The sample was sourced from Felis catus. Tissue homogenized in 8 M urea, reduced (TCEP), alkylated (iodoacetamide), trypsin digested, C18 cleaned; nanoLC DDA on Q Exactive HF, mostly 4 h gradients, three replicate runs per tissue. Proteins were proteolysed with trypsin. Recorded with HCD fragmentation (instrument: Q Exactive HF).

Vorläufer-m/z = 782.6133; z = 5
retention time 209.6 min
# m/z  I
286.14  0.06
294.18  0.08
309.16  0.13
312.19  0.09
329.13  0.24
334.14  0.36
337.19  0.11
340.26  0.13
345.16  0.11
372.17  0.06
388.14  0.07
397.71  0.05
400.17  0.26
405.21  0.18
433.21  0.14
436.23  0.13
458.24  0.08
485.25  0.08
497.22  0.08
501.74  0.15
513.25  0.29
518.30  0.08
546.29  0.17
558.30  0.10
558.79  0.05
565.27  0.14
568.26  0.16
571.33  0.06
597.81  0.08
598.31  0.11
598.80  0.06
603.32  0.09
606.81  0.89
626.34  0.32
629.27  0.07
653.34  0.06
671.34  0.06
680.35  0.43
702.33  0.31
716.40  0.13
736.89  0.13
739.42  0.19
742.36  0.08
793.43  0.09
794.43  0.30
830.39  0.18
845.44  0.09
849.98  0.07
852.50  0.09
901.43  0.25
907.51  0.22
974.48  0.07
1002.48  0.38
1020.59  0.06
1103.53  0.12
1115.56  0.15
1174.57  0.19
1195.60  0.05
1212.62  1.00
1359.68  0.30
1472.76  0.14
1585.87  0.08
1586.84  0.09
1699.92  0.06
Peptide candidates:
#1 FADVLGLEEEALGSVPAPAC(+57.02)ALLLLFPLTAQHENFR [0.99]
Theoretical neutral mass: 3908.0182 Da
Precursor error: +3.0 ppm
Intensity explained: 83%
Bond coverage: 21 of 35
Source protein: Ubiquitin carboxyl-terminal hydrolase (UCHL1, A0ABI7ZPN9)
Observed mass: 3908.030 Da
Marked peaks: internal-ADV at 286.14 | internal-PLT-H2O at 294.18 | internal-PLT at 312.19 | internal-PAC(+57.02) at 329.13 | b3 at 334.14 | internal-PAPA at 337.19 | internal-LLL at 340.26 | internal-C(+57.02)AL at 345.16 | internal-EEE at 388.14 | internal-APAC(+57.02) at 400.17 | a4 at 405.21 | b4 at 433.21 | y3 at 436.23 | internal-C(+57.02)ALL at 458.24 | internal-PAPAC(+57.02) at 497.22 | y8^2 at 501.74 | internal-PAC(+57.02)AL at 513.25 | a5 at 518.30 | b5 at 546.29 | y4 at 565.27 | internal-PAPAC(+57.02)A at 568.26 | y10-H2O^2 at 597.81 | y10-H2O^2 13C at 598.31 | b6 at 603.32 | y10^2 at 606.81 | internal-PAC(+57.02)ALL at 626.34 | y11-H2O^2 at 671.34 | y11^2 at 680.35 | y5 at 702.33 | b7 at 716.40 | y12^2 at 736.89 | y13^2 at 793.43 | y6 at 830.39 | b8 at 845.44 | y14^2 at 849.98 | y7 at 901.43 | b9 at 974.48 | y8 at 1002.48 | b10 at 1103.53 | y9 at 1115.56 | b11 at 1174.57 | y10-NH3 at 1195.60 | y10 at 1212.62 | y11 at 1359.68 | y12 at 1472.76 | y13 at 1585.87